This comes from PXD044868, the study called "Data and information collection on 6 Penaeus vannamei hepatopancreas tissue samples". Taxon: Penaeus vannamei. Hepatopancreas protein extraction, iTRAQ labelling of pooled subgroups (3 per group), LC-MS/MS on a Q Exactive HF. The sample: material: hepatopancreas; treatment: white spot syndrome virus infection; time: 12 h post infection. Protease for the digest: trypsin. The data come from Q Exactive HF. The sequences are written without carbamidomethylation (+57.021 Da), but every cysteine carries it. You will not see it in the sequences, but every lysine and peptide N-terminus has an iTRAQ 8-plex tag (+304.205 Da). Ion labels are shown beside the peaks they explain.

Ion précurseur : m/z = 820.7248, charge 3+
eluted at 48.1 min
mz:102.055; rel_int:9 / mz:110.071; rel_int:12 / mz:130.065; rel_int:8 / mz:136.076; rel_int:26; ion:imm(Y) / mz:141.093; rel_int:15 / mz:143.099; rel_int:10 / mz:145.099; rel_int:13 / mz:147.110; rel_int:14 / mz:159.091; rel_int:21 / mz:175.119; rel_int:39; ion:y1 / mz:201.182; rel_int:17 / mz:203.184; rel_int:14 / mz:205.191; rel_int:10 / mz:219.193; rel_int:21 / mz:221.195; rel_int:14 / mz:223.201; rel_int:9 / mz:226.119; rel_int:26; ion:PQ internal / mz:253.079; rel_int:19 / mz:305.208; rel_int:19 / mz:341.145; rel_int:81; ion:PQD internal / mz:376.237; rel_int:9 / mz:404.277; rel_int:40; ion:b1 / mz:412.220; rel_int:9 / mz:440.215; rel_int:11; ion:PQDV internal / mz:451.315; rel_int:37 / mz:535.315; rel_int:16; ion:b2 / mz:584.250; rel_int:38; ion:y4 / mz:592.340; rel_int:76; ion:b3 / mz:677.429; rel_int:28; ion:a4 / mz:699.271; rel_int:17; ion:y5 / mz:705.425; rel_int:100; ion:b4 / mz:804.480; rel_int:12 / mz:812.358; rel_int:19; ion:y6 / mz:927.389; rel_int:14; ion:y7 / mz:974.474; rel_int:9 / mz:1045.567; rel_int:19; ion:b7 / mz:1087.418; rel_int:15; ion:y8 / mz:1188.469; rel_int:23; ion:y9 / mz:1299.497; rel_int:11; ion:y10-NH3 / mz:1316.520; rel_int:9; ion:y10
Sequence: VMGIPQDVQTCDIDYMDR 99%
Modified residues: only the fixed ones
Chemical formula: C96[13C]7H166N27[15N]O35S3
Intensity explained: 67%
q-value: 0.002
Protein: Alpha glucosidase (glu, Q9NFY8)
Observed mass: 2459.153 Da
Residues whose order the peaks leave open: P5-D7, Y15-D17